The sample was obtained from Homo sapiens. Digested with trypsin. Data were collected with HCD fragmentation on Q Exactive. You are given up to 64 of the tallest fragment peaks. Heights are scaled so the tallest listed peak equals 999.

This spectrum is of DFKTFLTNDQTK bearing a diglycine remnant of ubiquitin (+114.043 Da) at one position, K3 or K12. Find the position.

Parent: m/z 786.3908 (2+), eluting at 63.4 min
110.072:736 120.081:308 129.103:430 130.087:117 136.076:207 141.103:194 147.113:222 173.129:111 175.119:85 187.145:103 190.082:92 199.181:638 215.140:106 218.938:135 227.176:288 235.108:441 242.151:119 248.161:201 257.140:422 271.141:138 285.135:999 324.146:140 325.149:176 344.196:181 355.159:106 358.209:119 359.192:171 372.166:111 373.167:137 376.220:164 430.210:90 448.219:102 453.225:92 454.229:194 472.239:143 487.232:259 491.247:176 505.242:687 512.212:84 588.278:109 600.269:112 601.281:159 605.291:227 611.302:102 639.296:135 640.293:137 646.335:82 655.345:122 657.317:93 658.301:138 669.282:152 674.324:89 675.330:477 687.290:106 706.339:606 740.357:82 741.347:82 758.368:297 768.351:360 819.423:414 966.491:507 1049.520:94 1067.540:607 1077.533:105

Take b3 at 505.242, y6 at 706.339 and y9 at 1067.540: this evidence fits K3 and not K12. Modification site K3, peptide DFK[GG]TFLTNDQTK.

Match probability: 99%
Fragment ions: 505.242 is b3, 1067.540 is y9, 706.339 is y6, 966.491 is y8, 235.108 is a2, 129.103 is y1-H2O, 819.423 is y7, 120.081 is F immonium, 487.232 is b3-H2O, 605.291 is y5, 147.113 is y1, 248.161 is y2, 491.247 is y4, 359.192 is y3-NH3, 376.220 is y3, 655.345 is y10^2, 358.209 is y3-H2O, 130.087 is y1-NH3, 588.278 is b4-H2O, 1049.520 is y9-H2O, 646.335 is y10-H2O^2